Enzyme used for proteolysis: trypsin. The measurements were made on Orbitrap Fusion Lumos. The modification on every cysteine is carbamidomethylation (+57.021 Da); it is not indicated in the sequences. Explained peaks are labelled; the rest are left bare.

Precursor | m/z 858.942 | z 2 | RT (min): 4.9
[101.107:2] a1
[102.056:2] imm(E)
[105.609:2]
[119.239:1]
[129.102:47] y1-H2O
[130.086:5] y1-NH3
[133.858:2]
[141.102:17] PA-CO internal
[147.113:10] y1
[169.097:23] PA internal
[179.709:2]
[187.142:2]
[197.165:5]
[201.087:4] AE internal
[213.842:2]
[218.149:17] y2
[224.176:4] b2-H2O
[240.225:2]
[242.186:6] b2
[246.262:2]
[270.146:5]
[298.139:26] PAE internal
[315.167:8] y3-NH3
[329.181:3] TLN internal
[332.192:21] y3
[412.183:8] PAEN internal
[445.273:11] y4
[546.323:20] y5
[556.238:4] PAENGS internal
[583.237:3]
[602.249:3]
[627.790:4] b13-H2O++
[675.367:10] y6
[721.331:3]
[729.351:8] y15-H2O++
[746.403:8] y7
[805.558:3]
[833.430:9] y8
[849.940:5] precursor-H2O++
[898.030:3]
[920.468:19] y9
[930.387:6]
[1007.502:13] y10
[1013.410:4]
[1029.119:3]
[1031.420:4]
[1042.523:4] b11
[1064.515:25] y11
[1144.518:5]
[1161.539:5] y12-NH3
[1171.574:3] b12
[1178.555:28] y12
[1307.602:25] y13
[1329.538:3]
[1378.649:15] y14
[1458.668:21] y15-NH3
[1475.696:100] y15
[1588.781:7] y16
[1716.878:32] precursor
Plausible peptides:
#1 KLPAENGSSSAETLNAK - very high
Chemical formula: C71H121N21O28
Calculated mass: 1715.8690 Da
Share of listed intensity explained: 90%
Bonds covered: 16 of 16
Order not fixed by the main ion series: none